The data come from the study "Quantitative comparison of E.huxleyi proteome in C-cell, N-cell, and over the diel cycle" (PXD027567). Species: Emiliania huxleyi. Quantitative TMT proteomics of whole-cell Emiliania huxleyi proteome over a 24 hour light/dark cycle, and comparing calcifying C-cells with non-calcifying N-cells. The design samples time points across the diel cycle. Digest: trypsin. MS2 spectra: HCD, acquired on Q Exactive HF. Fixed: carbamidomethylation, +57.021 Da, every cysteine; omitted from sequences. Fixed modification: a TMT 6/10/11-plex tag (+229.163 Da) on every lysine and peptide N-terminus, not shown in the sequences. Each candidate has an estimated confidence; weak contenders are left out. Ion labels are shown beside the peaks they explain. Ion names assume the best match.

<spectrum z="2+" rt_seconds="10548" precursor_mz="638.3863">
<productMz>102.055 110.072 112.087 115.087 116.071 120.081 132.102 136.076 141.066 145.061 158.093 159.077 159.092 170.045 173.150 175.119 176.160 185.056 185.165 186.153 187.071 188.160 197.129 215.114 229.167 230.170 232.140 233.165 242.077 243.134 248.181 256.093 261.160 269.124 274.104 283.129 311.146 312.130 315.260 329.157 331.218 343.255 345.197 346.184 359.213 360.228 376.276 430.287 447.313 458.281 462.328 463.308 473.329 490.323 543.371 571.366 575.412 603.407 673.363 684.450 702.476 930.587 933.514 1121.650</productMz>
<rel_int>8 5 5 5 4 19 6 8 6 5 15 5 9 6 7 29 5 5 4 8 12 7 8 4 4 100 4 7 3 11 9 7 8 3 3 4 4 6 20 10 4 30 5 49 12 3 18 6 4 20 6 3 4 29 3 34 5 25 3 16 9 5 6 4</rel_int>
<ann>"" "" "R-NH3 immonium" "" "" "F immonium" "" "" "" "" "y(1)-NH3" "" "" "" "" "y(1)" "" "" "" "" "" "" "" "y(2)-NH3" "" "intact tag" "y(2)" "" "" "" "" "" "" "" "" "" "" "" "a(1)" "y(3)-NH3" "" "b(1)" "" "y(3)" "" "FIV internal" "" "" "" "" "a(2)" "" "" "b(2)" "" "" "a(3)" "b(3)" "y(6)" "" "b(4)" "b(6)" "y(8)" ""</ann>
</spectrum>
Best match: LFIVIDNGR, very strong
Error: +2.4 ppm
Backbone bonds with an ion: 7 of 8
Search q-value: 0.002
Protein: Pyruvate dehydrogenase E1, alpha subunit (EHUX00137_LOCUS46395, R1B9S2)
Residues: 274-282
Species: Emiliania huxleyi
Neutral mass: 1274.758 Da